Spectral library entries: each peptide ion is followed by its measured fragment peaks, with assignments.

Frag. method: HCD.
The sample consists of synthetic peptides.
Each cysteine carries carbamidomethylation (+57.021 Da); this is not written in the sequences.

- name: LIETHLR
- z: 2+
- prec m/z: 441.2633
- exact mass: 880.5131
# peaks
175.12 29 y1
199.18 631 a2
227.18 317 b2
288.20 38 y2
319.17 80 y5-H2O++
328.18 127 y5++
356.22 46 b3
375.72 12 y6-H2O++
384.72 182 y6++
425.26 64 y3
432.26 116 parent-H2O++
457.27 12 b4
526.31 189 y4
594.32 19 b5
637.34 42 y5-H2O
638.33 15
655.35 999 y5
707.41 14 b6
768.44 91 y6
$$$$
Certainty: almost certain, 99%